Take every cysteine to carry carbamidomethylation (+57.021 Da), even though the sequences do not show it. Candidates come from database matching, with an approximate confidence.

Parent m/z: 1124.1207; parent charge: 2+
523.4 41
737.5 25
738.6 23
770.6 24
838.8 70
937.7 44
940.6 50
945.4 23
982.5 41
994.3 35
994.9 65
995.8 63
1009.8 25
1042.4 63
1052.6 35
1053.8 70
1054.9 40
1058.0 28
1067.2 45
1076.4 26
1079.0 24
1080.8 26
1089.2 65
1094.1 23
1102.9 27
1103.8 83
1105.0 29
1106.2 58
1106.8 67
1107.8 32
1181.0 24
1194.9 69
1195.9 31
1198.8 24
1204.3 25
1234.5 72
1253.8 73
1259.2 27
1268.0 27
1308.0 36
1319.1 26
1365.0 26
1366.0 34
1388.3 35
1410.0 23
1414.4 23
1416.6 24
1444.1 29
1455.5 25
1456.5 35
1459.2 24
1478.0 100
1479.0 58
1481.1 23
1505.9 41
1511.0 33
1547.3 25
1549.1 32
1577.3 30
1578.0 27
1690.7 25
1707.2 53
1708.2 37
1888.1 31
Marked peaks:
523.4,y4
737.5,y6 +TI
838.8,y7 +T
937.7,y8 +V
994.9,y9 +G
1194.9,y11 +AE
1308.0,y12 +I
1478.0,y14 +GL
1549.1,y15 +A
770.6,b8
940.6,b10 +GL
1053.8,b11 +I
1253.8,b13 +AE
1410.0,b15 +GV
1511.0,b16 +T
1106.8,b12-H2O or y10-NH3
1888.1,y18 or b19
1054.9,b11 isotope
1195.9,y11 isotope
1479.0,y14 isotope
Match: AGACLIIAGLIAEGVTTIYNVK (prob. 90%)
Modified residues: only the fixed ones
Formula: C101H171N25O30S
Calculated mass: 2246.2344 Da
Intensity explained: 39%
Bond coverage: 9 of 21
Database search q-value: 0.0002
Species: Staphylococcus aureus
Observed mass: 2246.227 Da
Stretches of unproven order: A1-I7, G9-L10, A12-E13, T17-I18, Y19-K22

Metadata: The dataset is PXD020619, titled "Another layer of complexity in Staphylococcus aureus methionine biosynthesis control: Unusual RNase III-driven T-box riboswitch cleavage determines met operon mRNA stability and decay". Sample source (organism): Staphylococcus aureus subsp. aureus str. Newman. Experimental condition: strain: Newman; material: cells; medium: chemically defined medium without methionine; treatment: methionine addition after methionine deprivation; dose: 10 mM methionine; time: 60 min after methionine addition; method: Orbitrap Elite, label-free. The digest was prepared with trypsin. Dissociation method: CID. Fragment masses are of low resolution, good to about 0.5 m/z.